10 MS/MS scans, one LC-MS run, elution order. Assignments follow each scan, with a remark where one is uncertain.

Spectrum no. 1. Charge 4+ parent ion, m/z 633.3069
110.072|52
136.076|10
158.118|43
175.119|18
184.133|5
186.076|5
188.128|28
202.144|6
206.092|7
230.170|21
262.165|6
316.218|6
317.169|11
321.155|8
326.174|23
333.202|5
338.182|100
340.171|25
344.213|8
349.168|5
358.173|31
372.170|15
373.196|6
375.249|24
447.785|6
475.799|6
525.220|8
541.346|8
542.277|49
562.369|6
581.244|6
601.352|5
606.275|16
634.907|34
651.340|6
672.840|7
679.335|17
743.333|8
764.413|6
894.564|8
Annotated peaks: 175.119 y1 +R, 338.182 y2 +Y, 672.840 y8++, 344.213 b1 +(+229.16)-N, 606.275 b3 +M(+15.99)N(+0.98), 743.333 b4 +H, 372.170 b4++, 321.155 y2-NH3, 542.277 b3-CH4SO, 679.335 b4-CH4SO, 316.218 a1, 601.352 int K(+229.16)QD, 764.413 int NEYK(+229.16), 110.072 imm H, 136.076 imm Y, 230.170 intact tag
Best hit: (+229.16)-NM(+15.99)N(+0.98)HIQSDNEYK(+229.16)QDYR - 75%
Precursor neutral mass: 2529.198 Da

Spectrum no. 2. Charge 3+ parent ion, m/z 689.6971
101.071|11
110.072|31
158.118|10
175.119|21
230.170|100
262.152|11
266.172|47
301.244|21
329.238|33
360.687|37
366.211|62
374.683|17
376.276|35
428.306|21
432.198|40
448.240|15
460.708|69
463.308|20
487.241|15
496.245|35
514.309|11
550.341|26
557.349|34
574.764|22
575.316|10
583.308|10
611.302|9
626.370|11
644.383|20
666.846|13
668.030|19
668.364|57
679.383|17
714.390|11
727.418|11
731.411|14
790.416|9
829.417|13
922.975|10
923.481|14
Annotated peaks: 175.119 y1 +R, 262.152 y2 +S, 266.172 y4++ +IR, 731.411 y6 +AE, 366.211 y6++, 329.238 b1 +(+229.16)-V, 428.306 b2 +V, 557.349 b3 +E, 644.383 b4 +S, 514.309 y4-NH3, 714.390 y6-NH3, 829.417 y7-NH3, 626.370 b4-H2O, 727.418 b5-CH4SO, 301.244 a1, 668.030 prec-CH4SO+++, 101.071 imm Q, 230.170 intact tag, 668.364 prec-CH4SO+++ M+1
Best hit: (+229.16)-VVESM(+15.99)QSTLDAEIRSR picked at isotope +1 - 99%
Monoisotopic mass: 2065.0677 Da | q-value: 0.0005 | Precursor neutral mass: 2066.069 Da (M+1 peak) | Residues the ladder does not order: M5-D10, A11-E12, I13-R14

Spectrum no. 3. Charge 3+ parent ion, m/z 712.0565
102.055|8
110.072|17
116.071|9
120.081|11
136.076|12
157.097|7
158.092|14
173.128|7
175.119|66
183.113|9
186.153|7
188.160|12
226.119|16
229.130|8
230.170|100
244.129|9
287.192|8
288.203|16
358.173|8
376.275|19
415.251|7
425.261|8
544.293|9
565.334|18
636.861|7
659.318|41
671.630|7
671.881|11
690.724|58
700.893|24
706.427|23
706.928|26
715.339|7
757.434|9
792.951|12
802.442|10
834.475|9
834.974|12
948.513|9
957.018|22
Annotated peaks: -
Best hit: no peptide assigned
Precursor neutral mass: 2133.148 Da

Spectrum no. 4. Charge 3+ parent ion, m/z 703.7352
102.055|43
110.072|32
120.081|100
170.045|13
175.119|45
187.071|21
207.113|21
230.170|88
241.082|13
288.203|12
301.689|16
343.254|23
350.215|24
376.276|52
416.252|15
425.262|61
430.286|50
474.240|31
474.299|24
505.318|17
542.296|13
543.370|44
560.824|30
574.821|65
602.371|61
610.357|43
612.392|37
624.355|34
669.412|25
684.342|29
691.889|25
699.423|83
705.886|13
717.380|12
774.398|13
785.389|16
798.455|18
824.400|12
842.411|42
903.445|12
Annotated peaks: 376.276 y1 +K(+229.16), 505.318 y2 +E, 602.371 y3 +P, 301.689 y3++, 699.423 y4 +P, 350.215 y4++, 474.240 b2 +(+229.16)-ED, 416.252 b3++ +K(+229.16), 574.821 b5++ +VW(+31.99), 624.355 b6++ +V, 705.886 b7++ +Y, 102.055 imm E, 230.170 intact tag
Best hit: (+229.16)-EDK(+229.16)VW(+31.99)VYPPEK(+229.16) - 90%
Monoisotopic mass: 2108.1762 Da | Precursor mass error: +3.6 ppm | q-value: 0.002 | Precursor neutral mass: 2108.184 Da | Residues the ladder does not order: E1-D2, V4-W5

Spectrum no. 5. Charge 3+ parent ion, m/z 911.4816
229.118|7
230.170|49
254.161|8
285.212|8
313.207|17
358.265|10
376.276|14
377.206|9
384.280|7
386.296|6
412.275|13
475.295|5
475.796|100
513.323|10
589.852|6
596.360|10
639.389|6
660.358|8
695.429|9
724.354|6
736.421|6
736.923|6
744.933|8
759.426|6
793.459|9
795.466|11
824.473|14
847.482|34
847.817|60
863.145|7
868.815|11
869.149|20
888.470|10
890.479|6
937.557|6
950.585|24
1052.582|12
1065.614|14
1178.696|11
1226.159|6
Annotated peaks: 376.276 y1 +K(+229.16), 950.585 y4 +GC(+57.02)K(+229.16), 475.796 y4++, 1065.614 y5 +D, 1178.696 y6 +I, 589.852 y6++, 639.389 y7++ +V, 724.354 b4, 358.265 y1-H2O, 230.170 intact tag
Best hit: (+229.16)-M(+31.99)VTMVEIDQM(+15.99)VIDGC(+57.02)K(+229.16)K(+229.16) - 20%; or (+229.16)-MVTM(+31.99)VEIDQM(+15.99)VIDGC(+57.02)K(+229.16)K(+229.16) - 15%
Positional isomers that this scan does not fully resolve.
Precursor neutral mass: 2731.423 Da

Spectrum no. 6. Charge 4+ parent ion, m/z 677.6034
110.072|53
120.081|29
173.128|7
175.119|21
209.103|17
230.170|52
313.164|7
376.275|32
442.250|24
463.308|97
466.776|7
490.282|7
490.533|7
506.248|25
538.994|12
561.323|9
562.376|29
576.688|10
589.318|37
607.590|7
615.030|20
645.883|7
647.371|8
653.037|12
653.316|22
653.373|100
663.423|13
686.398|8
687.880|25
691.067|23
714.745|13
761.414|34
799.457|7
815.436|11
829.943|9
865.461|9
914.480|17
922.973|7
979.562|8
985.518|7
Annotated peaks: 175.119 y1 +R, 686.398 y6, 815.436 y7 +E, 687.880 y10++ +SK(+229.16)D, 761.414 y11++ +F, 829.943 y12++ +H, 865.461 y13++ +A, 922.973 y14++ +N(+0.98), 506.248 b2 +(+229.16)-M(+15.99)E, 653.316 b3 +F, 442.250 b2-CH4SO, 589.318 b3-CH4SO, 799.457 b5-CH4SO, 914.480 b6-CH4SO, 985.518 b7-CH4SO, 110.072 imm H, 120.081 imm F, 230.170 intact tag
Best hit: (+229.16)-M(+15.99)EFPLN(+0.98)AHFSK(+229.16)DEVQNAVR - 90%
Monoisotopic mass: 2706.3841 Da | Precursor mass error: +0.1 ppm | Precursor neutral mass: 2706.384 Da | Residues the ladder does not order: M1-E2, P4-L5, S10-D12, V14-V18

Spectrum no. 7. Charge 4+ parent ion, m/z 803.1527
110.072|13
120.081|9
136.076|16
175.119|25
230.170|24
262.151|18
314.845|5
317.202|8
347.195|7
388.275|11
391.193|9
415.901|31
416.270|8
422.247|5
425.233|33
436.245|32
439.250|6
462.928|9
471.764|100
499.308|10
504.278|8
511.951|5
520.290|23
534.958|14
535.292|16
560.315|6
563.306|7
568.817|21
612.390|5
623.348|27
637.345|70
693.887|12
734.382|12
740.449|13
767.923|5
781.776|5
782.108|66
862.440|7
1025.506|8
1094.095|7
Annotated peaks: 175.119 y1 +R, 391.193 y3 +TD, 504.278 y4 +L, 436.245 b4++, 471.764 b5++ +A, 314.845 b5+++, 520.290 b6++ +P, 347.195 b6+++, 568.817 b7++ +P, 637.345 b8++ +H, 425.233 b8+++, 693.887 b9++ +I, 462.928 b9+++, 511.951 b10+++ +F, 734.382 y6-CH4SO, 862.440 y7-CH4SO, 1025.506 y8-CH4SO, 110.072 imm H, 120.081 imm F, 136.076 imm Y, 230.170 intact tag
Best hit: (+229.16)-K(+100.02)RQEAPPHIFSISDNAYQFM(+15.99)LTDR - 40%
Precursor neutral mass: 3208.582 Da

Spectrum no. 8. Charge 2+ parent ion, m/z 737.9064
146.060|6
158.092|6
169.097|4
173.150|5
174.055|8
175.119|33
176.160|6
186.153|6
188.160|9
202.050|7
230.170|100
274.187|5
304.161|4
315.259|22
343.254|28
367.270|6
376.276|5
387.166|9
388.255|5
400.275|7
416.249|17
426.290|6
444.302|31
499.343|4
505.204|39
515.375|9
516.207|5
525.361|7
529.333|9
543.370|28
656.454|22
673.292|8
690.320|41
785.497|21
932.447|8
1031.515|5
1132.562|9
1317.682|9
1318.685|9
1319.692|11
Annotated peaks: 175.119 y1 +R, 304.161 y2 +E, 690.320 y5 +PAW(+31.99), 932.447 y7 +IE, 1031.515 y8 +V, 1132.562 y9 +T, 343.254 b1 +(+229.16)-L, 444.302 b2 +T, 543.370 b3 +V, 656.454 b4 +I, 785.497 b5 +E, 158.092 y1-NH3, 505.204 y3-NH3, 673.292 y5-NH3, 426.290 b2-H2O, 525.361 b3-H2O, 315.259 a1, 515.375 a3, 169.097 int PA, 387.166 int PAW(+31.99), 516.207 int EPAW(+31.99), 230.170 intact tag
Best hit: (+229.16)-LTVIEPAW(+31.99)ER - 85%
Monoisotopic mass: 1473.8030 Da | Precursor mass error: -3.2 ppm | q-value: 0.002 | Precursor neutral mass: 1473.798 Da | Residues the ladder does not order: P6-W8

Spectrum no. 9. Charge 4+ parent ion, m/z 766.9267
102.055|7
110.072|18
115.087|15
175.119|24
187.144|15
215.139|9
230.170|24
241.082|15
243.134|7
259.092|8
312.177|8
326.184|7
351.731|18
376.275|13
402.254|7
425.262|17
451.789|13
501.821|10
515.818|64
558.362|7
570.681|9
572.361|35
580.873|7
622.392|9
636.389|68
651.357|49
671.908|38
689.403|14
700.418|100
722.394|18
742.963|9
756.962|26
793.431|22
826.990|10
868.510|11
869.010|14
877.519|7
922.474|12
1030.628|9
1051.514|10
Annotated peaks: 175.119 y1 +R, 312.177 y2 +H, 425.262 y3 +I, 651.357 y5 +PE, 326.184 y5++, 722.394 y6 +A, 793.431 y7 +A, 922.474 y8 +E, 1051.514 y9 +E, 351.731 b2++ +(+229.16)-K(+229.16)D, 402.254 b3++ +T, 451.789 b4++ +V, 1030.628 b5 +Q, 515.818 b5++, 572.361 b6++ +I, 636.389 b7++ +Q, 671.908 b8++ +A, 700.418 b9++ +G, 756.962 b10++ +L, 187.144 int TI-CO, 215.139 int TI, 241.082 int EE-H2O, 243.134 int IE, 259.092 int EE, 102.055 imm E, 110.072 imm H, 230.170 intact tag
Best hit: (+229.16)-K(+229.16)DTVQIQAGLRTIEEEAAPEIHR picked at isotope +2 - 80%; or (+229.16)-K(+229.16)DTVQIQ(+0.98)AGLRTIEEEAAPEIHR picked at isotope +1 - 10%
Deamidation and a 13C precursor both add about 1 Da.
Precursor neutral mass: 3063.678 Da (M+2 peak)

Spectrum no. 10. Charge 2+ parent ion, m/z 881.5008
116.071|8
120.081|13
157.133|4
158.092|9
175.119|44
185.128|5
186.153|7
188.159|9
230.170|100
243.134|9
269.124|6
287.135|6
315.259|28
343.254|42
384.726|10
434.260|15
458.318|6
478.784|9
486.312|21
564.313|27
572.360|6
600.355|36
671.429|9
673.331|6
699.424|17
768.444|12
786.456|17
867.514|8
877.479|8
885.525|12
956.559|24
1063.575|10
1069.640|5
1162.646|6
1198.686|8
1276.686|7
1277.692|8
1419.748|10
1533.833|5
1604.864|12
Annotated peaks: 175.119 y1 +R, 564.313 y4 +FLE, 877.479 y7 +ALE, 1063.575 y9 +SV, 1162.646 y10 +V, 1276.686 y11 +N, 1419.748 y12 +E(+14.02), 343.254 b1 +(+229.16)-L, 486.312 b2 +E(+14.02), 600.355 b3 +N, 699.424 b4 +V, 786.456 b5 +S, 885.525 b6 +V, 956.559 b7 +A, 1069.640 b8 +L, 1198.686 b9 +E, 158.092 y1-NH3, 287.135 y2-NH3, 768.444 b5-H2O, 867.514 b6-H2O, 315.259 a1, 458.318 a2, 572.360 a3, 671.429 a4, 157.133 int AL-CO, 185.128 int AL, 243.134 int LE, 120.081 imm F, 230.170 intact tag, 1277.692 y11 M+1
Best hit: (+229.16)-LE(+14.02)NVSVALEFLER - 90%
Monoisotopic mass: 1760.9875 Da | Precursor mass error: -0.3 ppm | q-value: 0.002 | Precursor neutral mass: 1760.987 Da | Residues the ladder does not order: F10-E12

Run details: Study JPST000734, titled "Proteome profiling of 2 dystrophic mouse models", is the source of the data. The specimen is from Mus musculus. Recorded for this sample: strain: C57BL/6 background; material: tibialis anterior muscle; health: mixed: healthy and Duchenne muscular dystrophy models; multiplexed genotypes: wild type, mdx, mdx52 (3 mice each); fraction: IEF fraction 58. The protease here was trypsin. Instrument: Q Exactive (fragmentation by HCD).